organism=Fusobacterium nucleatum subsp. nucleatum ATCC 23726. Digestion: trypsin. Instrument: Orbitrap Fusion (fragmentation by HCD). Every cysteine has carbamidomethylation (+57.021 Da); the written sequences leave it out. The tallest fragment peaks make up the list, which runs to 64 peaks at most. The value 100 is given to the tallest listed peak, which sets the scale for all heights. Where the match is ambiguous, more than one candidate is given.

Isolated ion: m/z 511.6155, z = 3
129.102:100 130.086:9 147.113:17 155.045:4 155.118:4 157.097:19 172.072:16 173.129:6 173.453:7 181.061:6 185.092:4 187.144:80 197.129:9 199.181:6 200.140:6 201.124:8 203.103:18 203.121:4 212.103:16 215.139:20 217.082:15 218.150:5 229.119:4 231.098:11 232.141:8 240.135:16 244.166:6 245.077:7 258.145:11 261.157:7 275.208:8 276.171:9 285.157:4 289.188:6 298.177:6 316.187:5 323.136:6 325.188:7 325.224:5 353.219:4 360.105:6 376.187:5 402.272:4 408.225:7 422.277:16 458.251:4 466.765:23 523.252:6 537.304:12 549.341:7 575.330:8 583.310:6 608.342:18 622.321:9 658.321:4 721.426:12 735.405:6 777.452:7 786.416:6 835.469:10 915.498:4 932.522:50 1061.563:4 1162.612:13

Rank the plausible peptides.
GVTITEPNLADFKK [0.99]

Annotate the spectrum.
129.102: a2
130.086: y1-NH3
147.113: y1
157.097: b2
173.129: VT-CO internal
187.144: TI-CO internal
197.129: TI-H2O internal
201.124: VT internal
203.103: TE-CO internal
212.103: PN internal
215.139: TI internal
231.098: TE internal
240.135: b3-H2O
258.145: b3
275.208: y2
276.171: FK internal
298.177: TIT-H2O internal
316.187: TIT internal
325.188: PNL internal
353.219: b4-H2O
422.277: y3
458.251: y8-NH3 2+
466.765: y8 2+
537.304: y4
583.310: b6-H2O
608.342: y5
658.321: PNLADF internal
721.426: y6
835.469: y7
915.498: y8-NH3
932.522: y8
1061.563: y9
1162.612: y10
Probably mixed in: GNILVDFNK, 2+, precursor 510.28. Ions: b2 172.072, y2 261.157, b3 285.157, y3 408.225, y4 523.252, y5 622.321, y6 735.405